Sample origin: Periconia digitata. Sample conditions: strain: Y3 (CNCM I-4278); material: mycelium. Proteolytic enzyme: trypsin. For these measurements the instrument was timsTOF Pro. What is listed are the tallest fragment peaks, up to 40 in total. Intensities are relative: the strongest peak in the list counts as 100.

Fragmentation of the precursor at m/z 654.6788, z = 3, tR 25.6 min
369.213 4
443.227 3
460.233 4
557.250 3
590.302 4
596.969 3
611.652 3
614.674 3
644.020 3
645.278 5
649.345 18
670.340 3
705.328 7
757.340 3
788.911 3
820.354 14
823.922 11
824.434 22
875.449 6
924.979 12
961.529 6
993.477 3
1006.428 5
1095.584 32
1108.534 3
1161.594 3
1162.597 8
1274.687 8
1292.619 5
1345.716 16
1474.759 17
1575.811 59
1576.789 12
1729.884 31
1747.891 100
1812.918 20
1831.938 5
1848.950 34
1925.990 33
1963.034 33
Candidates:
* ITTATEAIAESHHLLAQR	0.99
Theoretical neutral mass: 1961.0330 Da | Mass error: -9.4 ppm | Backbone bonds with an ion: 9 of 17 | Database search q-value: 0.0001 | Protein: FCH domain-containing protein (PDIGIT_LOCUS7632, A0A9W4UGQ2) | Organism: Periconia digitata | Order not fixed by the main ion series: A9-E10, S11-R18
Annotated peaks:
y16	1747.891
y14	1575.811
y17	1848.950
y16-H2O	1729.884
y13	1474.759
y12	1345.716
y17++	924.979
y15++	823.922
y11	1274.687
y8	961.529
y17-NH3	1831.938
b4-H2O	369.213
y10	1161.594
b7-H2O	670.340
Probably co-isolated: EATWDDFPNGR/2 at m/z 654.28, with y5 590.302, y6 705.328, y7 820.354, y8 1006.428